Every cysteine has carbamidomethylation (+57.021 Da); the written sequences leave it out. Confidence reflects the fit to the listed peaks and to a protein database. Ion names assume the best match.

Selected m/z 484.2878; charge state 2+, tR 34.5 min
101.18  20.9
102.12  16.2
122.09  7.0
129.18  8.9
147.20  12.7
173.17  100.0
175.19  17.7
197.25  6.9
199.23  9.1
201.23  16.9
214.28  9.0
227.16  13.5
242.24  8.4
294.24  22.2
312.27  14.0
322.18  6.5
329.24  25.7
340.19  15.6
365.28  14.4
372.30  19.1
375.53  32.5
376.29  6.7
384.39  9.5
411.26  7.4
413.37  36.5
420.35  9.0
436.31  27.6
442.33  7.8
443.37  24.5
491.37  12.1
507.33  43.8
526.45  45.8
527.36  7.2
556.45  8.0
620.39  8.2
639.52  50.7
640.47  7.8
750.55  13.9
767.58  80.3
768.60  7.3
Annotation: 175.19: y1 +R, 413.37: y3 +TH, 526.45: y4 +I, 639.52: y5 +L, 767.58: y6 +Q, 384.39: y6(2+), 201.23: b2 +SI, 329.24: b3 +Q, 442.33: b4 +L, 294.24: y2-H2O, 750.55: y6-NH3, 375.53: y6-H2O(2+), 173.17: a2, 312.27: y2 or b3-NH3, 527.36: y4 13C, 640.47: y5 13C, 768.60: y6 13C
First choice: SIQLITHR
Confidence: very strong, 99%
Molecular formula: C42H74N14O12; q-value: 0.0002

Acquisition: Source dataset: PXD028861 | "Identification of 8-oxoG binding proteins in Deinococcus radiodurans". The sample comes from Deinococcus radiodurans R1 = ATCC 13939 = DSM 20539. Sample details: strain: R1 (ATCC 13939); material: whole-cell lysate; genotype: wild type; treatment: 8-oxoG-modified RNA bait; medium: TGY; time: harvested at OD600 0.8; extract: RNA affinity pull-down eluate. Enzymatic digestion was performed using trypsin. Frag. method: HCD. Fragment masses are of low resolution, good to about 0.5 m/z.